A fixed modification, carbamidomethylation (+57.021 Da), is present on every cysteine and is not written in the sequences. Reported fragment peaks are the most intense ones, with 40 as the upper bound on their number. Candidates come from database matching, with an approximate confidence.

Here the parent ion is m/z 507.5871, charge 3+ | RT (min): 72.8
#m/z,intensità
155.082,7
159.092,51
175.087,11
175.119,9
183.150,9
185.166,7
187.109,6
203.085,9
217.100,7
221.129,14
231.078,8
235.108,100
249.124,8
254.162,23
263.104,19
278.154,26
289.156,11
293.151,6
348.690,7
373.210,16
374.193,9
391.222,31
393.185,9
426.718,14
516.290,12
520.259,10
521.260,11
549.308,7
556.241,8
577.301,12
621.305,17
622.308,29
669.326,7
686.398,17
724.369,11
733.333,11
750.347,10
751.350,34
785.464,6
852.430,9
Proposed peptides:
  RPHWFQLYDMK: 99%
Modifications: none | Mass error: +0.0 ppm | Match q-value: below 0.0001 | Source protein: Sphingomyelin phosphodiesterase (A0A8R1WGR6) | Position in protein: 565-575 | Taxon: Bombyx mori | Observed mass: 1519.739 Da | Stretches of unproven order: R1-P2, M10-K11
Identified fragments:
278.154 → y2
393.185 → y3
556.241 → y4
669.326 → y5
254.162 → b2
391.222 → b3
577.301 → b4
289.156 → b4^2
724.369 → b5
852.430 → b6
426.718 → b6^2
622.308 → b9^2
373.210 → b3-18
374.193 → b3-17
187.109 → b3-18^2
549.308 → a4
159.092 → Imm-W

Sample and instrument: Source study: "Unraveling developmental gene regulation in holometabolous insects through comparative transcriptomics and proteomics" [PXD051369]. Species: Bombyx mori. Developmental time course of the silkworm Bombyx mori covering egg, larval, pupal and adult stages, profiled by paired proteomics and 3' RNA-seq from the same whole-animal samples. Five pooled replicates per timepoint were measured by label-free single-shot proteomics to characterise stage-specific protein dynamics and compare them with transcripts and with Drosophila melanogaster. Sample conditions: material: whole animal; time: pupa, day 3 post-pupation; stage: pupa. The peptides come from proteins digested with trypsin. The spectra come from Orbitrap Exploris 480, and fragmentation was by HCD.